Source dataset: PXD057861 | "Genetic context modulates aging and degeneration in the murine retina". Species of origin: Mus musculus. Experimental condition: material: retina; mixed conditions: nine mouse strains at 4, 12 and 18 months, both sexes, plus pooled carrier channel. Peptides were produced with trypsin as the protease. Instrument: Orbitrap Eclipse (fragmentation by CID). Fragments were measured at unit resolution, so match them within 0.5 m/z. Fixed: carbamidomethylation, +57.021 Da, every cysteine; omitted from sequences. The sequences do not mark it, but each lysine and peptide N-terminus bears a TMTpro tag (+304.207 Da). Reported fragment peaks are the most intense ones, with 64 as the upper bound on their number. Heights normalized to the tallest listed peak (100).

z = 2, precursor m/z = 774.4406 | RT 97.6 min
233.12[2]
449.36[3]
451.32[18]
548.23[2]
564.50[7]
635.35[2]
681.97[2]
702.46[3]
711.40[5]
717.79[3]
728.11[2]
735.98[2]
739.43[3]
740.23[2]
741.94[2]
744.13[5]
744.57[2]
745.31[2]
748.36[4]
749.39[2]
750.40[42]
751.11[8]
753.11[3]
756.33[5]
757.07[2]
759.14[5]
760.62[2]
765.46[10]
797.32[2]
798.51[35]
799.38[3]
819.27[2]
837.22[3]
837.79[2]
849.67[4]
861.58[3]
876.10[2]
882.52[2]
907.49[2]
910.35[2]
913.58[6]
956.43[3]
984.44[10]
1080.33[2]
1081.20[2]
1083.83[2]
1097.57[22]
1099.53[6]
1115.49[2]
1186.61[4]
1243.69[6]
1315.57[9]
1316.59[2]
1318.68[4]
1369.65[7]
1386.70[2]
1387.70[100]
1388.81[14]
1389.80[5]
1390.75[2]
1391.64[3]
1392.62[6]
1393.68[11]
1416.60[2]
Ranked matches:
#1 GSWDSFLK: 0.99
Formula: C60[13C]14H112N12[15N]4O19
Precursor error: +1.7 ppm
Matched intensity: 39%
Bond coverage: 7 of 7
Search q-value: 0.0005
Measured neutral mass: 1546.867 Da
Annotated peaks: 449.36 (b2), 451.32 (y1), 564.50 (y2), 635.35 (b3), 711.40 (y3), 750.40 (b4), 765.46 (precursor-H2O++), 798.51 (y4), 799.38 (y4 isotope), 913.58 (y5), 956.43 (a6), 984.44 (b6), 1097.57 (b7), 1099.53 (y6), 1186.61 (y7)